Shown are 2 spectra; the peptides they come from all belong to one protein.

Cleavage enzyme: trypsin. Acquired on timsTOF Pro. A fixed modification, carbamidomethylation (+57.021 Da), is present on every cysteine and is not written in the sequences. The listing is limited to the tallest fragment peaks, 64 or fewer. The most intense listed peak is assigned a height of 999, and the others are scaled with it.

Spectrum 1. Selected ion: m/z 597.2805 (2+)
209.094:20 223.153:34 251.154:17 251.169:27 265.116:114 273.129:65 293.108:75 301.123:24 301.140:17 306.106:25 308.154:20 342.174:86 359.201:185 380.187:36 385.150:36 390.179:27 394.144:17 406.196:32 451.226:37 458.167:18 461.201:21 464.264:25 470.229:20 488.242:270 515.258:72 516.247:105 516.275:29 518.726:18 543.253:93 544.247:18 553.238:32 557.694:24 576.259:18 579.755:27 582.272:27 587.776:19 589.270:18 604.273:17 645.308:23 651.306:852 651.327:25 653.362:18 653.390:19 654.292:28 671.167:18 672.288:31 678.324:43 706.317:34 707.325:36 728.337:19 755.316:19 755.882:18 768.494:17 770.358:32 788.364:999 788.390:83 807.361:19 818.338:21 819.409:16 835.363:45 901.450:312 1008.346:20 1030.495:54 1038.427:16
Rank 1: YELHYEPSR (prob. 0.99)
Fragment ions: a2 at 265.116; b2 at 293.108; y3-NH3 at 342.174; y3 at 359.201; b3 at 406.196; y7^2 at 451.226; y4-H2O at 470.229; y4 at 488.242; a4 at 515.258; b4 at 543.253; y5 at 651.306; a5 at 678.324; b5 at 706.317; y6-H2O at 770.358; y6 at 788.364; a6 at 807.361; b6 at 835.363; y7 at 901.450; y8 at 1030.495

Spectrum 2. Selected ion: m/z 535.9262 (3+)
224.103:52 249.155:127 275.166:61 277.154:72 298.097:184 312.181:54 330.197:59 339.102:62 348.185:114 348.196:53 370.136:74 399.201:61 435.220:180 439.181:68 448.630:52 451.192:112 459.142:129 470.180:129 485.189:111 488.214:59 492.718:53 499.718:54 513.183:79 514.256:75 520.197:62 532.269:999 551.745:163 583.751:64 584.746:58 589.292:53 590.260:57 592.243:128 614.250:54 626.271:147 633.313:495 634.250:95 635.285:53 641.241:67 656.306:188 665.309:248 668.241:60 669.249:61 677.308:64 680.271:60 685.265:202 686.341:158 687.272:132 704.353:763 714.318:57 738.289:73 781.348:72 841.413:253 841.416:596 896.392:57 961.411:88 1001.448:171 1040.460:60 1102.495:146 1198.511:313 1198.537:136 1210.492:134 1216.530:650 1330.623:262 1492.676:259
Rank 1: LYINTCHATPSGGSK (prob. 0.99)
Fragment ions: a2 at 249.155; b2 at 277.154; internal-CH at 298.097; y4 at 348.185; y5 at 435.220; internal-TCHA at 470.180; y10-NH3^2 at 492.718; internal-NTCH at 513.183; y6-H2O at 514.256; y6 at 532.269; y11^2 at 551.745; y7 at 633.313; y13-H2O^2 at 656.306; y13^2 at 665.309; y8-H2O at 686.341; y8 at 704.353; y9 at 841.416; y10 at 1001.448; y11 at 1102.495; y12-H2O at 1198.537; y12 at 1216.530; y14 at 1492.676

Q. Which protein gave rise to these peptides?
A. Zona pellucida sperm-binding protein 3 (si:ch211-67f13.7, A0A8C9X1A7, Sander lucioperca).

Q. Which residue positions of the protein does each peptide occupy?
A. YELHYEPSR (173-181), LYINTCHATPSGGSK (265-279).

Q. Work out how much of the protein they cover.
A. Sequence coverage is 4% (24 of 591 residues).